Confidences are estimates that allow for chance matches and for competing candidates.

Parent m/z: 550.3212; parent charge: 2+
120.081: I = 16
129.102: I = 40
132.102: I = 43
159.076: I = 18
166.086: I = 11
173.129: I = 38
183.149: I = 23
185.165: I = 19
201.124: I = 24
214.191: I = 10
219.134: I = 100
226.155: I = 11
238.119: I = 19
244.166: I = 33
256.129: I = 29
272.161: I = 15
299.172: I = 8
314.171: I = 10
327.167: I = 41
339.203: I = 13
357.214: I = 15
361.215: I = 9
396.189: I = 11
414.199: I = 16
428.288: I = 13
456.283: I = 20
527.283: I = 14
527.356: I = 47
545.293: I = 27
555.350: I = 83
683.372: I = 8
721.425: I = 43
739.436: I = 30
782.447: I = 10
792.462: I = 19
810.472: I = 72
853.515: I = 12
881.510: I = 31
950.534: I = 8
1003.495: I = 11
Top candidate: KIDVVPSAASL
P(correct): 0.99
Modifications: none; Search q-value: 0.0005; Protein match: Large ribosomal subunit protein uL11 (rpl-12, P61866); Residues: 70-80
Peak assignments:
y(1)	132.102
int(SA)	159.076
y(2)-H2O	201.124
a(2)	214.191
y(2)	219.134
int(PSA-H2O)	238.119
int(PSA)	256.129
y(3)-H2O	272.161
int(DVV)	314.171
int(PSAA)	327.167
b(3)-H2O	339.203
b(3)	357.214
int(PSAAS)	414.199
a(4)	428.288
b(4)	456.283
y(6)-H2O	527.283
a(5)	527.356
y(6)	545.293
b(5)	555.350
b(7)-H2O	721.425
b(7)	739.436
b(8)-H2O	792.462
b(8)	810.472
a(9)	853.515
b(9)	881.510
b(10)-H2O	950.534

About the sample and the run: The biological source of the sample is Caenorhabditis elegans. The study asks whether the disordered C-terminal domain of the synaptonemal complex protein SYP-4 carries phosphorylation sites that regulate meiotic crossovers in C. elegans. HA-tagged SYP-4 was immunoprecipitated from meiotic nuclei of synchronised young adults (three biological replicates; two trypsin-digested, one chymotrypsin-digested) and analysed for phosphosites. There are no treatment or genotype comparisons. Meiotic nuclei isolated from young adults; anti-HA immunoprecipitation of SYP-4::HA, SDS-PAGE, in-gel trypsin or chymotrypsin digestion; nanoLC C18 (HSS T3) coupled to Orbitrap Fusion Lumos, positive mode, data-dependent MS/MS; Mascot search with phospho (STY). Experimental condition: strain: syp-4::ha(ie29); gfp::cosa-1(meIs8); genotype: HA-tagged SYP-4, GFP-tagged COSA-1; material: meiotic nuclei from germline; time: young adult (48 hours after L1); medium: peptone-enriched nematode growth medium with E. coli OP50; treatment: bait: anti-HA antibody (SYP-4::HA); extract: anti-HA immunoprecipitation, in-gel digestion. Digest: chymotrypsin.